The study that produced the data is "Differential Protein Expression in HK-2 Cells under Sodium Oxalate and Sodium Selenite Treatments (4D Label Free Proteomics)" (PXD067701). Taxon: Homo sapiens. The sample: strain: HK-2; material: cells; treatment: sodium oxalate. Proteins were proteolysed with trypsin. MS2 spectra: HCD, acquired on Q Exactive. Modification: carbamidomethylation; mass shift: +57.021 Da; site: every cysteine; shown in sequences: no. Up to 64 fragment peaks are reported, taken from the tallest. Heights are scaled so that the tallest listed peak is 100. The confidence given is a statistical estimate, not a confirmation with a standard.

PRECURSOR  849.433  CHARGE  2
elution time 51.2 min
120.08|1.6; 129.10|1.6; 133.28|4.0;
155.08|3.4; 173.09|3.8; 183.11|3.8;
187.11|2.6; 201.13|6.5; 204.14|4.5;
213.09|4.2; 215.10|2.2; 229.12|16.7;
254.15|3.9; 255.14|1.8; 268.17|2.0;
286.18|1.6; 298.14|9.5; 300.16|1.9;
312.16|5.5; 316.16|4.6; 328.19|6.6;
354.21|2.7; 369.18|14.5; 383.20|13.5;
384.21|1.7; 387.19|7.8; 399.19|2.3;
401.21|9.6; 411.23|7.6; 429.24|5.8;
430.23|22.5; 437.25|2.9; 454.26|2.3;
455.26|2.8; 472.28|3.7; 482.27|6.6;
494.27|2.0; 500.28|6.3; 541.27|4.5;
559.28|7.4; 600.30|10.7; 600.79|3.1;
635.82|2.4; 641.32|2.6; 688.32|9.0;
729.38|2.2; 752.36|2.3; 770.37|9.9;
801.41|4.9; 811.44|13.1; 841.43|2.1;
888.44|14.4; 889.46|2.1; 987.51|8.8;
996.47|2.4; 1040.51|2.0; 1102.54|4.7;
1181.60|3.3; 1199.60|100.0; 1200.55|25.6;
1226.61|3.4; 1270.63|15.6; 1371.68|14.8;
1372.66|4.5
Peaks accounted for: {"541.27": "b6-H2O", "559.28": "b6", "600.30": "y5-NH3", "811.44": "y7", "1040.51": "y9", "1226.61": "y11"}
Sequence: AGETLSVNDPPDVLDR
Match probability: 0.35
Close rivals: something unlisted (confidence 0.65)